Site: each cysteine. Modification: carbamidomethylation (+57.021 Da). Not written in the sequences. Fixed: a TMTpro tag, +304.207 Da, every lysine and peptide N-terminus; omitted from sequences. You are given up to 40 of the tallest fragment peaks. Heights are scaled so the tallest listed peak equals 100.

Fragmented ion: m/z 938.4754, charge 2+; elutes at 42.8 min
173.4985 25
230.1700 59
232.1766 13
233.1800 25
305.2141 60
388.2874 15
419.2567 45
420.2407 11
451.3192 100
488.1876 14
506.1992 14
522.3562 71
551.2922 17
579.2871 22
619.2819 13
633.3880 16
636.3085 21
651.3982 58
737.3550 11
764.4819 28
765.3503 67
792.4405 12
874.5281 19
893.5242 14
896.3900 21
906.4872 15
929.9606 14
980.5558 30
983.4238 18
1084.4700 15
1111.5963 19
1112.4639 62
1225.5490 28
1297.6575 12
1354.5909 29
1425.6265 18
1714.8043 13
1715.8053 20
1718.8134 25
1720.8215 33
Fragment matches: 305.21 is tag ion, 419.26 is b1, 451.32 is y1, 522.36 is y2, 551.29 is a2, 579.29 is b2, 619.28 is b3-17, 633.39 is y3-18, 636.31 is b3, 651.40 is y3, 737.36 is a4, 764.48 is y4, 765.35 is b4, 893.52 is y5, 896.39 is b5, 929.96 is parent-17(2+), 980.56 is y6, 983.42 is b6, 1084.47 is a7, 1111.60 is y7, 1112.46 is b7, 1225.55 is b8, 1297.66 is y9, 1354.59 is b9, 1425.63 is b10
Best hit: NCGEMSEIEAK
Estimated probability: 0.99
Competing matches: -
Mods: only the fixed ones; Elemental formula: C65[13C]14H132N16[15N]4O27S2; Calculated monoisotopic mass: 1874.9363 Da; Precursor mass error: -0.0 ppm; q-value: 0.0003; Protein: Talin 2 (Tln2, D3ZA84); Position in protein: 290-300; Taxon: Rattus norvegicus; Order not shown by the fragments: none

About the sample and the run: Taxon: Rattus norvegicus. Conditions of this sample: material: whole brain. Digestion: trypsin. Fragmentation by HCD; spectra measured on Orbitrap Fusion.